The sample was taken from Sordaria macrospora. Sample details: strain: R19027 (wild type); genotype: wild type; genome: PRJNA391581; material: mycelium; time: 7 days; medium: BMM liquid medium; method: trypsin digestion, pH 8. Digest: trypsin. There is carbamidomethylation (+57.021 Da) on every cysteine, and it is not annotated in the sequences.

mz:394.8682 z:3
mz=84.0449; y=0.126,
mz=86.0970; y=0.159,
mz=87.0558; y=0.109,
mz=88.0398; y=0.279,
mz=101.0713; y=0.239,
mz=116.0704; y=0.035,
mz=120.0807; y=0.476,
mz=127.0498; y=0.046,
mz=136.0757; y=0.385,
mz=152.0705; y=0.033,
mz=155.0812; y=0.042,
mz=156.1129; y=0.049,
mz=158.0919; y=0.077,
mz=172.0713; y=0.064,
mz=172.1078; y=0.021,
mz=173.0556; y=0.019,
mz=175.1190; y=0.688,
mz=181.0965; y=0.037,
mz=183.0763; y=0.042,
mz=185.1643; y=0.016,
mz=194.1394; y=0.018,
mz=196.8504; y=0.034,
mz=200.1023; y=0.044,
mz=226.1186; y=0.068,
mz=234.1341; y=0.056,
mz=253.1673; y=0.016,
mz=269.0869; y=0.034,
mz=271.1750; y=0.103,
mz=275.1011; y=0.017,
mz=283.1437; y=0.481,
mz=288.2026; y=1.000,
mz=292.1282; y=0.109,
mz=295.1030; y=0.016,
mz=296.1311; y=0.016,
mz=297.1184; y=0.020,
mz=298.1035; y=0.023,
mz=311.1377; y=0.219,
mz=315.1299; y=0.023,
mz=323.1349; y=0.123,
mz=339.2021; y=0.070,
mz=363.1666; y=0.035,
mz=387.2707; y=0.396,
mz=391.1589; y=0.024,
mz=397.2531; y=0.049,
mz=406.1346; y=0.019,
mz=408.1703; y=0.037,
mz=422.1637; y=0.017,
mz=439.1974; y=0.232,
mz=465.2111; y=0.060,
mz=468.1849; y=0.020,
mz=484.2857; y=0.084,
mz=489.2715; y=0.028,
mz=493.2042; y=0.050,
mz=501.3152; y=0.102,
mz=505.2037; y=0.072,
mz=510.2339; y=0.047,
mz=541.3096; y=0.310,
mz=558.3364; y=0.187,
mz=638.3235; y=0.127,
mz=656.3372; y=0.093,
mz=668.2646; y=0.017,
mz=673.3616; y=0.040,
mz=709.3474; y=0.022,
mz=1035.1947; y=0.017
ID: FYQADGNVLR, confident
Mods: none
Monoisotopic mass: 1181.5829 Da
Precursor neutral mass: 1181.583 Da
Peak identities:
175.12	y1
288.20	y2
387.27	y3
194.14	y3²⁺
501.32	y4
558.34	y5
673.36	y6
311.14	b2
439.20	b3
510.23	b4
158.09	y1-NH3
271.18	y2-NH3
484.29	y4-NH3
541.31	y5-NH3
656.34	y6-NH3
493.20	b4-NH3
283.14	a2
172.07	internal GN
172.11	internal QA-CO
173.06	internal DG
200.10	internal QA
292.13	internal YQ
315.13	internal QAD
363.17	internal YQA
84.04	imm. Q-NH3
86.10	imm. L/I
87.06	imm. N
88.04	imm. D
101.07	imm. Q
120.08	imm. F
136.08	imm. Y